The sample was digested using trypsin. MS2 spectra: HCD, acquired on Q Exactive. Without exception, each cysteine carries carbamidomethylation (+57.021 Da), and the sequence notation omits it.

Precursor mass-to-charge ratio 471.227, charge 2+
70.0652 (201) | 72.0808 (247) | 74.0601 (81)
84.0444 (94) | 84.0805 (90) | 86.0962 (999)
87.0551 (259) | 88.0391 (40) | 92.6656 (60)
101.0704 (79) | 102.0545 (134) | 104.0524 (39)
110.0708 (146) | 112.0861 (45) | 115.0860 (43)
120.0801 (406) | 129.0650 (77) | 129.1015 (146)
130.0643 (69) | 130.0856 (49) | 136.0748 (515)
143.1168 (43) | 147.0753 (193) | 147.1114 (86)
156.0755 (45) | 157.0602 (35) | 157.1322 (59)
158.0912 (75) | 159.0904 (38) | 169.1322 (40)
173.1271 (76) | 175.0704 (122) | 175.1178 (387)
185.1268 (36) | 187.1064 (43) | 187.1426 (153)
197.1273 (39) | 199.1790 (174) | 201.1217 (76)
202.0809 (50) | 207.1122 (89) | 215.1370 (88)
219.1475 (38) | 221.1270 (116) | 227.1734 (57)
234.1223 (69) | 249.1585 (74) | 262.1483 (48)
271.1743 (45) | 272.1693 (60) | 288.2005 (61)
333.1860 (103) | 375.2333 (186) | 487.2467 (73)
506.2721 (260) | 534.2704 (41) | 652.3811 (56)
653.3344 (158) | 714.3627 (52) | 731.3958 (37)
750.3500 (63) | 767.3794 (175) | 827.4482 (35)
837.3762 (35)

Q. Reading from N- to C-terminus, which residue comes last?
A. Arginine (R)

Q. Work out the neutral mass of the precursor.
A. Computed: 940.439 Da. Method: (m/z − 1.00728) × 2.

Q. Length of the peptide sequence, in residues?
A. Residue count: 8.

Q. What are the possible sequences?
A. SSNFMSIR
Conf.: firm, 99%
Lower-ranked matches: none in contention

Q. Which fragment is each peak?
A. 86.10 [imm. L/I], 87.06 [imm. N], 104.05 [imm. M], 112.09 [imm. R-NH3], 120.08 [imm. F], 147.08 [a2], 157.06 [b2-H2O], 158.09 [y1-NH3], 173.13 [int SI-CO], 175.07 [b2], 175.12 [y1], 201.12 [int SI], 202.08 [int SN], 271.17 [y2-NH3], 288.20 [y2], 375.23 [y3], 506.27 [y4], 653.33 [y5], 750.35 [y6-NH3], 767.38 [y6], 837.38 [y7-NH3]